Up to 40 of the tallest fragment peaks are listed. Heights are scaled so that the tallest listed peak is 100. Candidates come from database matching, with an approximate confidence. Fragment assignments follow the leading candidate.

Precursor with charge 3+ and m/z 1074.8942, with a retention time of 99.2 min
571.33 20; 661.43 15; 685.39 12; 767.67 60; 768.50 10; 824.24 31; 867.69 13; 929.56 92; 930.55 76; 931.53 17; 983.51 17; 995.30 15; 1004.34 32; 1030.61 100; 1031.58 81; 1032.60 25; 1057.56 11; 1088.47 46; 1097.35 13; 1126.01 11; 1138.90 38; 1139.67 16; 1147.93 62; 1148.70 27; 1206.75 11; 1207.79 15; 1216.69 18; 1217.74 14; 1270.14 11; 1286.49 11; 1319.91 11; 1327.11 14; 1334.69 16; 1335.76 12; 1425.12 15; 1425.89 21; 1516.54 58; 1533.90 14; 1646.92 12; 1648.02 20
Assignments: 571.33 = y(5), 661.43 = b(4), 685.39 = y(6), 767.67 = b(12)++, 824.24 = b(13)++, 867.69 = b(14)++, 929.56 = y(8), 995.30 = b(17)-H2O++, 1004.34 = b(17)++, 1030.61 = y(9), 1031.58 = y(9) 13C, 1097.35 = b(18)++, 1138.90 = b(19)-H2O++, 1147.93 = b(19)++, 1206.75 = b(9), 1216.69 = y(10), 1217.74 = y(10) 13C, 1327.11 = b(22)++, 1334.69 = b(10), 1335.76 = b(10) 13C, 1425.12 = b(24)++, 1533.90 = b(12), 1646.92 = b(13)
Potential peptides:
* (+304.21)-SGVISDTELQQALSN(+0.98)GTWTPFNPVTVR | fair

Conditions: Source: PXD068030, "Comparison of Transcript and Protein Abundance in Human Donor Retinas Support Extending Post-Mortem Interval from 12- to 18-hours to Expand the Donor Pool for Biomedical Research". Organism: Homo sapiens. The sample: material: retina (macular punch inferior to fovea); mixed in multiplex: post-mortem interval 12 h and 18 h, 7 donors; fraction: high pH fraction 29% acetonitrile. The digesting enzyme was trypsin. Measured on Orbitrap Eclipse (CID). Fragment tolerance: 0.5 m/z.